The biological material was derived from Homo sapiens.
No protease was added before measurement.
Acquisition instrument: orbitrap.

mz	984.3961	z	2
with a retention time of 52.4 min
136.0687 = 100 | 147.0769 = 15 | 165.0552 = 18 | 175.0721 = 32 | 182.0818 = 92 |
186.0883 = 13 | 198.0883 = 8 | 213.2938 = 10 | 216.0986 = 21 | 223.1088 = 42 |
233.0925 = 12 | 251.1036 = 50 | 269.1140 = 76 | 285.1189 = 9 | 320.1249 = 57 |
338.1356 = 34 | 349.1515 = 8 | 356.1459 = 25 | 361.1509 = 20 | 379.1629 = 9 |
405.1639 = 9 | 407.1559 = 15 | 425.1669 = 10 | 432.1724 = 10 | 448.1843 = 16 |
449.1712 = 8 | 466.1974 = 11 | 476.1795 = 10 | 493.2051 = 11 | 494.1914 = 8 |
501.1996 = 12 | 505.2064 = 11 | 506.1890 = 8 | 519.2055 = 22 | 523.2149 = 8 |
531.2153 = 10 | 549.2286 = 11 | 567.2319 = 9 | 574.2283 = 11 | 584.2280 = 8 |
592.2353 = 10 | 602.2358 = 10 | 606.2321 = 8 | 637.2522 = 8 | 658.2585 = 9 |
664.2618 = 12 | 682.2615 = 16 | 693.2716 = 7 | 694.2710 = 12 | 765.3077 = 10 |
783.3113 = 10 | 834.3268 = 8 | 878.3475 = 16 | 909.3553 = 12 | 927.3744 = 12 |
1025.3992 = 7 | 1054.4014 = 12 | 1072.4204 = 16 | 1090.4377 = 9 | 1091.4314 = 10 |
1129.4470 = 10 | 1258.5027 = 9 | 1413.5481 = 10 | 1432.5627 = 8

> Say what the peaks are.
182.0818 -> y1; 269.1140 -> y2; 356.1459 -> y3; 519.2055 -> y4; 606.2321 -> y5; 693.2716 -> y6; 878.3475 -> y8; 251.1036 -> b2; 379.1629 -> b3; 466.1974 -> b4; 567.2319 -> b5; 682.2615 -> b6; 783.3113 -> b7; 927.3744 -> b9; 1090.4377 -> b10; 338.1356 -> y3-H2O; 501.1996 -> y4-H2O; 233.0925 -> b2-H2O; 361.1509 -> b3-H2O; 448.1843 -> b4-H2O; 449.1712 -> b4-NH3; 549.2286 -> b5-H2O; 664.2618 -> b6-H2O; 765.3077 -> b7-H2O; 909.3553 -> b9-H2O; 1072.4204 -> b10-H2O; 1129.4470 -> b11-H2O; 1258.5027 -> b12-NH3; 1432.5627 -> b14-NH3; 223.1088 -> a2; 147.0769 -> int(SS-CO); 175.0721 -> int(SS); 186.0883 -> int(GQ); 198.0883 -> int(SQ-H2O); 216.0986 -> int(SQ); 349.1515 -> int(YGQ); 405.1639 -> int(STDT); 425.1669 -> int(SSYS); 432.1724 -> int(QSTD); 1091.4314 -> b10 isotope

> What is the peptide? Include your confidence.
YSQSTDTSGYGQSSYSSY (99%)

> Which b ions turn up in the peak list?
b2, b3, b4, b5, b6, b7, b9 and b10.

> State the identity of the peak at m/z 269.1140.
m/z 269.1140, ion y2, the last 2 residues (SY), charge 1+.

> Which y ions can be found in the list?
y1, y2, y3, y4, y5, y6 and y8.